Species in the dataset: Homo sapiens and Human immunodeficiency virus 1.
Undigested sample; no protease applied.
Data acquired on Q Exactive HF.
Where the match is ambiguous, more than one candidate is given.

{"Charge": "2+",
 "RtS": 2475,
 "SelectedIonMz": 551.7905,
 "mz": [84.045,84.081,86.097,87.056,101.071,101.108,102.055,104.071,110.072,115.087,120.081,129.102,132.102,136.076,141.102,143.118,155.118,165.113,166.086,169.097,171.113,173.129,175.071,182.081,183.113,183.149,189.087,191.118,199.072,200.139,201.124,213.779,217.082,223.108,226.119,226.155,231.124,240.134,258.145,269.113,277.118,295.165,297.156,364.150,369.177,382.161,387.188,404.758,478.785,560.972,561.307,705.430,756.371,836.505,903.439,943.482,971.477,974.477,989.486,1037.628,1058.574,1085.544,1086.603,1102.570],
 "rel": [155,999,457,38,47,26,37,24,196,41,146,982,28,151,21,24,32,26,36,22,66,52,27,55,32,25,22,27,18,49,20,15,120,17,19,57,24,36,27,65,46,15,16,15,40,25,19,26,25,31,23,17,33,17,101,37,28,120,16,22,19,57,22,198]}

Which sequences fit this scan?
KAFSRMSYL
Match confidence: 0.99

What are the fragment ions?
84.08 = Imm-K-NH3, 86.10 = Imm-L/I, 101.11 = a1, 120.08 = Imm-F, 132.10 = y1, 136.08 = Imm-Y, 183.11 = b2-NH3, 200.14 = b2, 295.17 = y2, 756.37 = y6, 903.44 = y7, 943.48 = a8, 971.48 = b8, 974.48 = y8, 1102.57 = precursor